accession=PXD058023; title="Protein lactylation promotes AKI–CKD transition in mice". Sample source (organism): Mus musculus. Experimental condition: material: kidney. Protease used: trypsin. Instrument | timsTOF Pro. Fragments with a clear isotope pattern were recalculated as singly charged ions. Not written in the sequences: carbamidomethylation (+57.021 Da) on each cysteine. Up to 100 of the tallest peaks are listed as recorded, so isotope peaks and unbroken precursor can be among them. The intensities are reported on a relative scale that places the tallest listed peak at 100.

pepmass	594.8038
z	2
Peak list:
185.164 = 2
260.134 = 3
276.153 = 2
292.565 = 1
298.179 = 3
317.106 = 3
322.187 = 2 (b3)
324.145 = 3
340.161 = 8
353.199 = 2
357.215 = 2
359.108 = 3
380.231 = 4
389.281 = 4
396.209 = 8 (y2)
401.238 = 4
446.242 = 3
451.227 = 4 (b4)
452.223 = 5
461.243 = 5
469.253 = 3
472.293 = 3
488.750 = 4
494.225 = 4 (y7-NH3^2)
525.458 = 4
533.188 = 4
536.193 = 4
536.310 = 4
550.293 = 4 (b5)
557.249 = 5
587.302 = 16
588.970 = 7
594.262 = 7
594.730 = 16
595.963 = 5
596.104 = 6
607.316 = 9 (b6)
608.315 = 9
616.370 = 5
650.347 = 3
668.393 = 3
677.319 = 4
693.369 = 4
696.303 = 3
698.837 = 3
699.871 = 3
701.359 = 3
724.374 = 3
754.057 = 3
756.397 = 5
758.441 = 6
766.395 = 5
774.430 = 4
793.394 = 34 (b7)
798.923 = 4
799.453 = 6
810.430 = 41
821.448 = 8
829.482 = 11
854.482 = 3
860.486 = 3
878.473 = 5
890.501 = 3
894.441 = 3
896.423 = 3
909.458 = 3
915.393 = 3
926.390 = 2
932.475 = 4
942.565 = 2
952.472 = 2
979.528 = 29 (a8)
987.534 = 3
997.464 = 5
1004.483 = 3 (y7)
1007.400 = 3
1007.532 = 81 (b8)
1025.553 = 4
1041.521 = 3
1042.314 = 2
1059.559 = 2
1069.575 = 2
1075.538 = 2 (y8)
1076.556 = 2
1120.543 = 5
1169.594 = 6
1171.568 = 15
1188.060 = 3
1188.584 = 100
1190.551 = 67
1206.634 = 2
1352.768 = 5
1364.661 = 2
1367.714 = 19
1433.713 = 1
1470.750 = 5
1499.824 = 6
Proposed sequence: LAHEVGWK[+86.0368]Y (confidence 90%)
Molecular formula: C57H81N13O15 | Error: -3.8 ppm | Cleavages seen: 8 of 8 | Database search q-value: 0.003 | Specificity: one end was not made by the enzyme | Residues the ladder does not order: none